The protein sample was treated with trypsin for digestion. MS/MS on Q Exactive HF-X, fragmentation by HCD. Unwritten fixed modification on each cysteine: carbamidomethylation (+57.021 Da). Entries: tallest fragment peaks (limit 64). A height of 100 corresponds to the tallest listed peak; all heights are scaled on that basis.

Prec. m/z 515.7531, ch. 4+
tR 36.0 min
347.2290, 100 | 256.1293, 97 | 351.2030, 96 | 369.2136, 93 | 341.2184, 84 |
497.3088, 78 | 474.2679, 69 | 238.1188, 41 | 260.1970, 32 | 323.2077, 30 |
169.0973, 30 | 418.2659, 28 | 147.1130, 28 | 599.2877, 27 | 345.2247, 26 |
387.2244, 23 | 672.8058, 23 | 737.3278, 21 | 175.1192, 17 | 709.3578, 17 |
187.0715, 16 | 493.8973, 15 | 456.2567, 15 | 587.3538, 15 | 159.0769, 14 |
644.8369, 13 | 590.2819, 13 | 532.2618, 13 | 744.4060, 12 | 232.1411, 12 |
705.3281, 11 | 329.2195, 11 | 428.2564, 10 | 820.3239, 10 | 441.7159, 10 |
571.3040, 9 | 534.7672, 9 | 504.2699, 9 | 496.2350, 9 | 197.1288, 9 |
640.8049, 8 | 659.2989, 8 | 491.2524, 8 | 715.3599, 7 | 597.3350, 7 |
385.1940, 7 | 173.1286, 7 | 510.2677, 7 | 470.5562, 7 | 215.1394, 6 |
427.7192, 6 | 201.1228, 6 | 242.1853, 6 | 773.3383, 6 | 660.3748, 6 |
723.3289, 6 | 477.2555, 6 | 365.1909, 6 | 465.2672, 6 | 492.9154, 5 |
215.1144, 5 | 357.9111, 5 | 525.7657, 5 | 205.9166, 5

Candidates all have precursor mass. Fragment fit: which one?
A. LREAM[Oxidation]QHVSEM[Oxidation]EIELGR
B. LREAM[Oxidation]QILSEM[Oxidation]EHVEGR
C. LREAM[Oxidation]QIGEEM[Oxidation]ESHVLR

The answer is LREAM[Oxidation]QHVSEM[Oxidation]EIELGR, option A.

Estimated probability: 99%
Annotated peaks:
175.12,y1
215.11,y2-NH3
232.14,y2
345.22,y3
365.19,internal QHV
441.72,b7^2
456.26,y4-H2O
474.27,y4
491.25,b8^2
525.77,b9-H2O^2
534.77,b9^2
587.35,y5
590.28,b10-H2O^2
599.29,b10^2
672.81,b11^2
737.33,b12^2